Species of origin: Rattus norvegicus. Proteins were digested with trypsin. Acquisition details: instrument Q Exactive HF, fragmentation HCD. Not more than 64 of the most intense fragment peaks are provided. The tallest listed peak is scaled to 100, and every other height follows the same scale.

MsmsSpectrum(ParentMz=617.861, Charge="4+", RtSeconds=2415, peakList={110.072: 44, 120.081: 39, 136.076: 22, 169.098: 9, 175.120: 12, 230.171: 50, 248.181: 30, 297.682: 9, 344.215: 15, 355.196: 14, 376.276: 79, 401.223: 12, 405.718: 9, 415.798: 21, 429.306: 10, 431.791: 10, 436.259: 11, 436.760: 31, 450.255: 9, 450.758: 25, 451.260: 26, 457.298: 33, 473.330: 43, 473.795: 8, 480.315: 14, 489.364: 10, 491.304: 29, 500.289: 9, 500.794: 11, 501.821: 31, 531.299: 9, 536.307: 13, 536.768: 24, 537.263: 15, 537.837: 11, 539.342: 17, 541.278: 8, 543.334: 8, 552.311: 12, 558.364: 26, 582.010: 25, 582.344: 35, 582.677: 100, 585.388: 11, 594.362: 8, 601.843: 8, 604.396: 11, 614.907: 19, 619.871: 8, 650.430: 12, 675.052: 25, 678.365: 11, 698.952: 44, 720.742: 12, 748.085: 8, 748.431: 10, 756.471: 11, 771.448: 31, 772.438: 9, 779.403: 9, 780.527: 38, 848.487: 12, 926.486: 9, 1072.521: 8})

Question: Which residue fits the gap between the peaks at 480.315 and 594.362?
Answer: Observed 114.047, residue mass 114.043, matched to asparagine (N).

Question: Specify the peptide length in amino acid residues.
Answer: It has 16 residues.

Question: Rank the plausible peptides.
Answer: (tmt)-IHNN(deam)TFDPALIGDK(tmt)PK(tmt) [95%]

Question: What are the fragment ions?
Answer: 376.276 (y(1)+) | 473.330 (y(2)+) | 415.798 (y(3)++) | 501.821 (y(5)++) | 558.364 (y(6)++) | 614.907 (y(7)++) | 650.430 (y(8)++) | 698.952 (y(9)++) | 756.471 (y(10)++) | 480.315 (b(2)+) | 594.362 (b(3)+) | 297.682 (b(3)++) | 355.196 (b(4)++) | 405.718 (b(5)++) | 1072.521 (b(7)+) | 536.768 (b(7)++) | 110.072 (H immonium) | 120.081 (F immonium) | 230.171 (whole tag)

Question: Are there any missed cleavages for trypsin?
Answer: No, none.

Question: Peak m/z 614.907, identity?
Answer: m/z 614.907 represents y(7)++, namely the last 7 residues (LIGDKPK), charge 2+.

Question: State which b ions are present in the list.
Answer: b2, b3, b4, b5 and b7.

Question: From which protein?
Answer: MAP kinase-activating death domain protein (Madd, O08873), residues 565 to 580.